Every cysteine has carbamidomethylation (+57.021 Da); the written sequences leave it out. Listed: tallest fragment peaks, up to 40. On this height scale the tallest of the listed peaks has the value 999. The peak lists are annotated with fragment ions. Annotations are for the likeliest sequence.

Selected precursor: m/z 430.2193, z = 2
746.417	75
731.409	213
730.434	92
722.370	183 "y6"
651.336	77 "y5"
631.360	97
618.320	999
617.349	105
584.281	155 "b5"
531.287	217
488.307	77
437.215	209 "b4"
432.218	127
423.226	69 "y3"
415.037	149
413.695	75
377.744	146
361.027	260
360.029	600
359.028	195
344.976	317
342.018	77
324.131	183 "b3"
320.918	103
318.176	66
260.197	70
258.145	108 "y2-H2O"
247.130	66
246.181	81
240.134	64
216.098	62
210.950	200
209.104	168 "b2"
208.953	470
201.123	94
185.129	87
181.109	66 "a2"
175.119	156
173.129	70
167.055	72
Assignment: HADIFEK (0.99)
Modified residues: none
Bond coverage: 5 of 6
Protein match: Gluconokinase (aq_288, O66641)
Precursor neutral mass: 858.424 Da
Residues whose order the peaks leave open: E6-K7
Likely co-fragmented peptide: GAISVQER, charge 2, m/z 430.24; its peaks: 175.119: y1 | 432.218: y3 | 531.287: y4 | 618.320: y5 | 731.409: y6

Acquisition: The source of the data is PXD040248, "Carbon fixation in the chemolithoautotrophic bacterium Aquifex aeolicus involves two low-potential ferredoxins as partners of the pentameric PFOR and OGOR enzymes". In terms of species, the sample is from Aquifex aeolicus. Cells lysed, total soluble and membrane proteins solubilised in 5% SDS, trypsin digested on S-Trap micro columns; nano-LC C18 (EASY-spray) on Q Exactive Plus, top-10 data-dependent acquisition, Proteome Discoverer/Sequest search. Sample conditions: strain: VF5; material: cells; medium: SME mineral medium with H2/CO2 and thiosulfate; time: late exponential phase; extract: soluble fraction. Proteins were proteolysed with trypsin. Fragmented by HCD.